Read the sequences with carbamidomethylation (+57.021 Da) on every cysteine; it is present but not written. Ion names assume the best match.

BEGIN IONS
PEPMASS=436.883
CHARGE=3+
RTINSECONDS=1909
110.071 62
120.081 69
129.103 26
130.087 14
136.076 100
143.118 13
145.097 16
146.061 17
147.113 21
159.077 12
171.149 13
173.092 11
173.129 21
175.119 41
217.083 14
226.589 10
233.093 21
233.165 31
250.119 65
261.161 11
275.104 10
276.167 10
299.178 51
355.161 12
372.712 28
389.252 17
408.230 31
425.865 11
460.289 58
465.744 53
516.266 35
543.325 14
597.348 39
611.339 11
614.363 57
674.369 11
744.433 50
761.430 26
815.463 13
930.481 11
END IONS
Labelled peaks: 175.119 y1, 276.167 y2, 389.252 y3, 460.289 y4, 597.348 y5, 299.178 y5++, 372.712 y6++, 408.230 y7++, 930.481 y8, 465.744 y8++, 516.266 y9++, 250.119 a2, 217.083 int(TN[Deamidated]), 110.071 immonium H, 120.081 immonium F, 136.076 immonium Y
Proposed peptide: NYTN[Deamidated]AFHALTR (confident)
Monoisotopic mass: 1307.6258 Da; Bonds covered: 9 of 10

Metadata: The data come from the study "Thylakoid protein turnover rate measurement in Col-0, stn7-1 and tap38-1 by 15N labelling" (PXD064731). This sample is of Arabidopsis thaliana origin. The study asks how state transitions affect thylakoid protein turnover in Arabidopsis. In vivo 15N labelling was used to measure turnover rates in wild type Col-0 and in stn7-1 and tap38-1 knockout mutants, which are locked in State I and State II respectively. Only two wild-type runs, at labelling time points T0 and T1, are present here. Thylakoid proteins reduced (TCEP), alkylated (iodoacetamide), trypsin in-solution digest, C18 desalting; nano-LC (Ultimate 3000, PepMap C18) on Orbitrap Exploris 240 with a long acetonitrile gradient; 15N metabolic labelling for turnover. The sample: strain: Col-0; genotype: wild type; treatment: 15N metabolic labelling. The enzyme used for digestion was trypsin. The fragmentation method was HCD, and the measurements were made on Orbitrap Exploris 240.